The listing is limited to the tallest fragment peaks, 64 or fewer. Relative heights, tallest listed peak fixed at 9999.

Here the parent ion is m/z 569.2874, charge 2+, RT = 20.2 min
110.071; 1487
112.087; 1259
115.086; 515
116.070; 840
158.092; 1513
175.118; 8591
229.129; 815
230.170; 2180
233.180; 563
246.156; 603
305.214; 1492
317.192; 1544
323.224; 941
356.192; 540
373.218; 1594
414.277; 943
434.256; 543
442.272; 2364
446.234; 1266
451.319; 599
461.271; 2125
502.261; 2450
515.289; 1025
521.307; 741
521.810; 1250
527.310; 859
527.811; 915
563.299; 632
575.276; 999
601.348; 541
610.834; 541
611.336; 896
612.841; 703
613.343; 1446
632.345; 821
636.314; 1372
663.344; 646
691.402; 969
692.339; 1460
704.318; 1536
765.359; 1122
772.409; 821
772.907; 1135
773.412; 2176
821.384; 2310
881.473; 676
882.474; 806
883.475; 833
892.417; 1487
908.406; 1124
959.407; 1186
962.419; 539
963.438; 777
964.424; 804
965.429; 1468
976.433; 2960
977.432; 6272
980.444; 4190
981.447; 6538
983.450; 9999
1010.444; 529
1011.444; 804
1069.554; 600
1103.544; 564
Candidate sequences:
1. (+304.21)-EEQ(+0.98)EAAR: 99%
Molecular formula: C40[13C]7H77N11[15N]2O19 | Calculated mass: 1136.5634 Da | Explained intensity: 26% | Bond coverage: 6 of 6 | Precursor neutral mass: 1136.560 Da | Order taken from the database: none
Peak identities: 112.087 imm(R-17); 158.092 y(1)-17; 175.118 y(1); 229.129 y(2)-17; 246.156 y(2); 305.214 tag ion; 317.192 y(3); 434.256 b(1); 446.234 y(4); 563.299 b(2); 575.276 y(5); 692.339 b(3); 704.318 y(6); 821.384 b(4); 892.417 b(5)

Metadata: This one is from Homo sapiens. The protease here was trypsin. Instrument used: Orbitrap Exploris 480. Fragmentation used: HCD.